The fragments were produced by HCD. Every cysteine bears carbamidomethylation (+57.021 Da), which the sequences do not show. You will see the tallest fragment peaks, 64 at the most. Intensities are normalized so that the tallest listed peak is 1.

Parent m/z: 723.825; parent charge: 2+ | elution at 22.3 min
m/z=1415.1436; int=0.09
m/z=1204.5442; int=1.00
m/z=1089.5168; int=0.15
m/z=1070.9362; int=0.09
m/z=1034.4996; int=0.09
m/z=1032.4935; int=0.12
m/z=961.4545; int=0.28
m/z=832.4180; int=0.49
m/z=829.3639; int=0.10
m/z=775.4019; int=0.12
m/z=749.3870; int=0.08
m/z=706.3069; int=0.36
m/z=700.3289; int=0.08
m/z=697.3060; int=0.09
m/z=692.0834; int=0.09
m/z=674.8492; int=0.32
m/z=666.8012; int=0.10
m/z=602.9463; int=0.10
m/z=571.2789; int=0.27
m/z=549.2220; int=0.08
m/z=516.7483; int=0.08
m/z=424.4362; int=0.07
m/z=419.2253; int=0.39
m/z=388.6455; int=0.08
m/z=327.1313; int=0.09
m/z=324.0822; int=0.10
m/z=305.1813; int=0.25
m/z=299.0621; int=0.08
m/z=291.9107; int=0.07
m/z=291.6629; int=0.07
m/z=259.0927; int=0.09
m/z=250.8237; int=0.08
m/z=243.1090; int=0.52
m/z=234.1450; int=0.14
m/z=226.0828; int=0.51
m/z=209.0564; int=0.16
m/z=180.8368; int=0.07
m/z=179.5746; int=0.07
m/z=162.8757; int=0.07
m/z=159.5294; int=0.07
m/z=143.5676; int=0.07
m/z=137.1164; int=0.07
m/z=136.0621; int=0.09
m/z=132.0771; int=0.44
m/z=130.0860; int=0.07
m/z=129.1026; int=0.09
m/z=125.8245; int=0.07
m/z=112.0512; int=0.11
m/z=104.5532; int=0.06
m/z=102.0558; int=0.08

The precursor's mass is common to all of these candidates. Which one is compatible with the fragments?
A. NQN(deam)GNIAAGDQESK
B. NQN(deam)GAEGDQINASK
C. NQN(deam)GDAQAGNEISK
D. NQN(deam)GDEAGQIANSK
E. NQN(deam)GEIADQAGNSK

It's B: NQN(deam)GAEGDQINASK. Matches (b and y ions) = 7 for A, 12 for B, 7 for C, 8 for D and 7 for E.

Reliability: high, 99%
Annotation: 234.15 is y_2, 305.18 is y_3, 419.23 is y_4, 775.40 is y_7, 832.42 is y_8, 961.45 is y_9, 1032.49 is y_10, 516.75 is y_10²⁺, 1089.52 is y_11, 1204.54 is y_12, 666.80 is y_13²⁺, 243.11 is b_2, 129.10 is y_1-H2O, 130.09 is y_1-NH3, 226.08 is b_2-NH3, 102.06 is imm(E)